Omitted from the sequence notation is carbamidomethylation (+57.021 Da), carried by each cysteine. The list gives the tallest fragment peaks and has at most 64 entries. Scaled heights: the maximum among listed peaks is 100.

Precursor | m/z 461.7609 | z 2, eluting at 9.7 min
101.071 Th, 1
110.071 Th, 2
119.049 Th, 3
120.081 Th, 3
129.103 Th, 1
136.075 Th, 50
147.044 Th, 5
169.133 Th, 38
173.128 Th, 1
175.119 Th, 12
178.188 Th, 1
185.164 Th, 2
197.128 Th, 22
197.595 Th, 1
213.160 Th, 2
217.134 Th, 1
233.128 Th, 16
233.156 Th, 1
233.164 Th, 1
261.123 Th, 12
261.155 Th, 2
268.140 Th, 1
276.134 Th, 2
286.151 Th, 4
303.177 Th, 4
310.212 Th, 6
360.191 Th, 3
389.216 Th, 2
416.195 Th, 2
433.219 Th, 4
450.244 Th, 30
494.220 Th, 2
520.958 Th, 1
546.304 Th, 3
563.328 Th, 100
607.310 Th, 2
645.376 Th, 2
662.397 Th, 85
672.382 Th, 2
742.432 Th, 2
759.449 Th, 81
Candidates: {"YPVLFQR": 0.99}
Modified residues: none
Molecular formula: C45H67N11O10
Calculated mass: 921.5072 Da
Error: +0.0 ppm
Explained intensity: 94%
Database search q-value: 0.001
Residues the ladder does not order: none
Annotation:
101.071 Th, 1 imm. Q
110.071 Th, 2 unassigned
119.049 Th, 3 unassigned
120.081 Th, 3 imm. F
129.103 Th, 1 unassigned
136.075 Th, 50 imm. Y
147.044 Th, 5 unassigned
169.133 Th, 38 PV-CO internal
173.128 Th, 1 unassigned
175.119 Th, 12 y(1)
178.188 Th, 1 unassigned
185.164 Th, 2 VL-CO internal
197.128 Th, 22 PV internal
197.595 Th, 1 unassigned
213.160 Th, 2 VL internal
217.134 Th, 1 unassigned
233.128 Th, 16 a(2)
233.156 Th, 1 unassigned
233.164 Th, 1 unassigned
261.123 Th, 12 b(2)
261.155 Th, 2 unassigned
268.140 Th, 1 unassigned
276.134 Th, 2 FQ internal
286.151 Th, 4 y(2)-NH3
303.177 Th, 4 y(2)
310.212 Th, 6 PVL internal
360.191 Th, 3 b(3)
389.216 Th, 2 LFQ internal
416.195 Th, 2 unassigned
433.219 Th, 4 y(3)-NH3
450.244 Th, 30 y(3)
494.220 Th, 2 unassigned
520.958 Th, 1 unassigned
546.304 Th, 3 y(4)-NH3
563.328 Th, 100 y(4)
607.310 Th, 2 unassigned
645.376 Th, 2 y(5)-NH3
662.397 Th, 85 y(5)
672.382 Th, 2 unassigned
742.432 Th, 2 unassigned
759.449 Th, 81 y(6)

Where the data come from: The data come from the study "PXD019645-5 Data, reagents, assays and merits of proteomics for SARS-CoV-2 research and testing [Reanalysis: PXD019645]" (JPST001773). Cleavage enzyme: trypsin. Note that the instrument was Orbitrap Fusion Lumos.